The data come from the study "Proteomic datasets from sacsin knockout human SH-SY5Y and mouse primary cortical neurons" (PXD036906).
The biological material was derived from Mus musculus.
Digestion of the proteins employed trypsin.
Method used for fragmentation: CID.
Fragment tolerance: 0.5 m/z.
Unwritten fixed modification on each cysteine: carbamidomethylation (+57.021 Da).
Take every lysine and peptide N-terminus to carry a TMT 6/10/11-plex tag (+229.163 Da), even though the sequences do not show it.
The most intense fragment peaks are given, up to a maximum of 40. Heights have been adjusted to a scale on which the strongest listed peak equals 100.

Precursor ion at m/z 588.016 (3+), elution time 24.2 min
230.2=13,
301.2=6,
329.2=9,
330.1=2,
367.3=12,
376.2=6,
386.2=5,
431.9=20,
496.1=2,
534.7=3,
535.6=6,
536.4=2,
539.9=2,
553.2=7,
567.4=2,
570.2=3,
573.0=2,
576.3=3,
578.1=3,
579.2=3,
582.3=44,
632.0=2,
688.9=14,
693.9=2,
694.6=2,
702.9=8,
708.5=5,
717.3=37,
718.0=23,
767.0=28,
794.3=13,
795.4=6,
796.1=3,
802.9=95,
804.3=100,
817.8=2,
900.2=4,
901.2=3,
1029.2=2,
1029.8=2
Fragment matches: {"376.2": "y(1) +K", "367.3": "y(2)^2+ +K", "431.9": "y(3)^2+ +E", "539.9": "y(5)^2+ +SE", "688.9": "y(8)^2+ +PNS", "717.3": "y(9)^2+ +G", "329.2": "b(1) +V", "900.2": "b(7)", "693.9": "b(9)^2+ +EK", "708.5": "y(9)-H2O^2+", "301.2": "a(1)", "582.3": "parent-H2O^3+"}
Suggested sequence: VGPNSSEEKK (confidence 99%)
Mods: only the fixed ones; Elemental formula: C68[13C]12H135N16[15N]3O24; Monoisotopic mass: 1761.0241 Da; Bond coverage: 6 of 9; Protein's organism: Mus musculus; Observed mass: 1761.026 Da; Residues whose order the peaks leave open: P3-S5, S6-E7